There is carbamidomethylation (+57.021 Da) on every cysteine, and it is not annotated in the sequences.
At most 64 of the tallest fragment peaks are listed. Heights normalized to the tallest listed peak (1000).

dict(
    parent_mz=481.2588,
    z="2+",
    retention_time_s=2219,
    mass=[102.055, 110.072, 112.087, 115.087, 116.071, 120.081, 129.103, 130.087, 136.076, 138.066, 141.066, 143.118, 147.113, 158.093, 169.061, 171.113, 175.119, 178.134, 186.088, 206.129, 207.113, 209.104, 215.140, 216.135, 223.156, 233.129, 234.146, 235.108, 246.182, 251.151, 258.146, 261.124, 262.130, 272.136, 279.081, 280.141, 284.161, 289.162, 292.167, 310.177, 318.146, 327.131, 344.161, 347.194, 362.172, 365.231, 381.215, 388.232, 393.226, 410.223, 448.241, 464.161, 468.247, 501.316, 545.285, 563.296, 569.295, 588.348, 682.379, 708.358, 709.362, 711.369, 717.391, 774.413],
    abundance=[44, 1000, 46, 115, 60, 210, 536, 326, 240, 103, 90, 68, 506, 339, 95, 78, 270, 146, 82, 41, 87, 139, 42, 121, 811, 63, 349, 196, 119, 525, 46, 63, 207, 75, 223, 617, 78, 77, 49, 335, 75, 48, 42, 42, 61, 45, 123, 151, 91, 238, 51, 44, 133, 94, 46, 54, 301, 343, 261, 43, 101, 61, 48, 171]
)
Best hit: AAHITSFSK (very high, 99%)
Modified residues: none | Chemical formula: C43H68N12O13 | Calculated monoisotopic mass: 960.5029 Da | Precursor error: +0.2 ppm | Share of listed intensity explained: 62% | Bond coverage: 7 of 8 | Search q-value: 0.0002 | Protein: Autotransporter beta-domain protein (HMPREF0397_0697, D5RBW2) | Observed mass: 960.503 Da | Order not fixed by the main ion series: none
Ions assigned:
110.07,imm. H
115.09,a2
120.08,imm. F
129.10,y1-18
130.09,y1-17
147.11,y1
207.11,int. SF-28
209.10,int. AH
215.14,int. IT
216.14,y2-18
223.16,int. HI-28
234.15,y2
235.11,int. SF
251.15,int. HI
262.13,b3-18
280.14,b3
365.23,a4
381.22,y3
393.23,b4
410.22,y7^2
468.25,y4
563.30,b6-18
569.30,y5
682.38,y6

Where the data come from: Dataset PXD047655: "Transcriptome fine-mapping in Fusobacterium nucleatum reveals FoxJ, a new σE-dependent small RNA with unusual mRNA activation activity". The sample is from Fusobacterium nucleatum subsp. nucleatum ATCC 23726. Conditions of this sample: strain: ATCC 23726; material: cells; genome: NZ_CP028109.1. Proteins were cut into peptides with trypsin. Data were collected with HCD fragmentation on Orbitrap Fusion.